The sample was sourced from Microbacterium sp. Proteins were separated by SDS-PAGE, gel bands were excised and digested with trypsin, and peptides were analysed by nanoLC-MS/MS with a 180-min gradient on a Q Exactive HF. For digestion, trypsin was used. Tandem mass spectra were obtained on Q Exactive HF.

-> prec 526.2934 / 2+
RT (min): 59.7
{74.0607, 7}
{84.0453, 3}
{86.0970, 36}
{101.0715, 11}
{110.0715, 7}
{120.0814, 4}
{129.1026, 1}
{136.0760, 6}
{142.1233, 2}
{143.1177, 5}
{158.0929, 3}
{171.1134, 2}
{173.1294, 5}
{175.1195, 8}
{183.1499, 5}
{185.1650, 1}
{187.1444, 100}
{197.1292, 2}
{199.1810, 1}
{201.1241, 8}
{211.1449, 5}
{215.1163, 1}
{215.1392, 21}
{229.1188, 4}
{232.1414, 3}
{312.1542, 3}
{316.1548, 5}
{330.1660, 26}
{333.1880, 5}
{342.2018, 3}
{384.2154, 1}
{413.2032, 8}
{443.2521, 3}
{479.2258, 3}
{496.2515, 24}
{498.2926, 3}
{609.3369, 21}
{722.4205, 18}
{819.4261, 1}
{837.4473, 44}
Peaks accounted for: 175.1195 y1+, 232.1414 y2+, 333.1880 y3+, 496.2515 y4+, 609.3369 y5+, 722.4205 y6+, 837.4473 y7+, 215.1392 b2+, 330.1660 b3+, 443.2521 b4+, 158.0929 y1-NH3+, 215.1163 y2-NH3+, 479.2258 y4-NH3+, 197.1292 b2-H2O+, 312.1542 b3-H2O+, 74.0607 a1+, 187.1444 a2+, 201.1241 internal-LD-CO, 229.1188 internal-LD, 342.2018 internal-LDL, 86.0970 Imm-L/I, 136.0760 Imm-Y
Suggested sequence: TLDLIYTGR
Certainty: confident
Could also be: none close
Bond coverage: 7 of 8; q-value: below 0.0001; Residues the ladder does not order: T1-L2